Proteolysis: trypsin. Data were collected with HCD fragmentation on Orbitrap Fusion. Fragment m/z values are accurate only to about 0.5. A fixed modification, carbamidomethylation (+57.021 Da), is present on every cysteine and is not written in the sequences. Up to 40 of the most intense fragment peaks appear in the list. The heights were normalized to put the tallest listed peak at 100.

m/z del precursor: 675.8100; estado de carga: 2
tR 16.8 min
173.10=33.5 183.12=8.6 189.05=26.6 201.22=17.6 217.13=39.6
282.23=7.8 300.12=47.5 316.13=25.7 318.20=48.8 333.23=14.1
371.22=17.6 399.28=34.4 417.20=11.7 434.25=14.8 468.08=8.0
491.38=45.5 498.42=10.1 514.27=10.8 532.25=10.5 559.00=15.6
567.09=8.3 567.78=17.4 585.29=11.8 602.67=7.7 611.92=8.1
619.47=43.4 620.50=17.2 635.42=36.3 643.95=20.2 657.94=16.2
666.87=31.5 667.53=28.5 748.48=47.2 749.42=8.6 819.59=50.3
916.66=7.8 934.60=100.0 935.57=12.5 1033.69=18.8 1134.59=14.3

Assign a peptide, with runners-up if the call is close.
SETVDAEQGTSAR (99%)

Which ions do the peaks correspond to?
189.05 a2, 217.13 b2, 300.12 b3-18, 316.13 y3-17, 318.20 b3, 333.23 y3, 399.28 b4-18, 417.20 b4, 434.25 y4, 468.08 y9^2+, 491.38 y5, 514.27 b5-18, 532.25 b5, 559.00 y11-18^2+, 567.78 y11^2+, 585.29 b6-18, 619.47 y6, 620.50 y6 iso1, 666.87 precursor-18^2+, 748.48 y7, 749.42 y7 iso1, 819.59 y8, 916.66 y9-18, 934.60 y9, 935.57 y9 iso1, 1033.69 y10, 1134.59 y11

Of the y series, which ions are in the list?
y3, y4, y5, y6, y7, y8, y9, y10 and y11.

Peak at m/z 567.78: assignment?
What appears at m/z 567.78 is y11^2+, namely the last 11 residues (TVDAEQGTSAR), charge 2+.

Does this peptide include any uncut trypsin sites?
No missed cleavages.

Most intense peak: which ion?
The peak at m/z 934.60 belongs to y9, i.e. the last 9 residues (DAEQGTSAR), charge 1+.